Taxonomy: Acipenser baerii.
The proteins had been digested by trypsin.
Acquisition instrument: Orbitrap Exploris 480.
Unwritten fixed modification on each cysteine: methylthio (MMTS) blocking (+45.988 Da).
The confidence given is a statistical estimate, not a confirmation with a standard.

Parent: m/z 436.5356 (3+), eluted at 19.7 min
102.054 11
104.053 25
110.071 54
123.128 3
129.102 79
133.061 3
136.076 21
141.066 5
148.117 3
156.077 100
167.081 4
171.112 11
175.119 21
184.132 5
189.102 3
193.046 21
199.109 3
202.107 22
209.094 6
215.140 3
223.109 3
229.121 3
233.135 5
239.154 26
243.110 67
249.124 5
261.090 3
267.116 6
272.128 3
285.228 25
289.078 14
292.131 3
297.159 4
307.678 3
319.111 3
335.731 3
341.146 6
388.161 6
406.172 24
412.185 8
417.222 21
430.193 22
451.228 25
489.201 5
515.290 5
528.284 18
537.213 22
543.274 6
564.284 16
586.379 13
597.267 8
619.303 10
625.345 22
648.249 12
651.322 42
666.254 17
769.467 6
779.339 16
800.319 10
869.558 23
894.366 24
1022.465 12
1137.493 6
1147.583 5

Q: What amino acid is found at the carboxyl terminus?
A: Histidine (H).

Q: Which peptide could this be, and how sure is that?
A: VADKDIEMYSH 99%

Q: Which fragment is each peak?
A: immonium E = 102.054 | immonium M = 104.053 | immonium H = 110.071 | immonium Y = 136.076 | y1 = 156.077 | b2 = 171.112 | b4-NH3++ = 199.109 | y2 = 243.110 | internal EM = 261.090 | y3-H2O = 388.161 | y3 = 406.172 | internal ADKD = 430.193 | internal DIEM = 489.201 | y4 = 537.213 | y5-H2O = 648.249 | y5 = 666.254 | y6 = 779.339 | y7 = 894.366 | y8 = 1022.465 | y9 = 1137.493

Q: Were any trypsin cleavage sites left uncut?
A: Yes, 1: after K4.

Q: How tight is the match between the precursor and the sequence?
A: -1.1 ppm, based on a calculated m/z of 436.5361.

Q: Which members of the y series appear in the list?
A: y1, y2, y3, y4, y5, y6, y7, y8 and y9.

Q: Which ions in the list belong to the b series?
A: b2.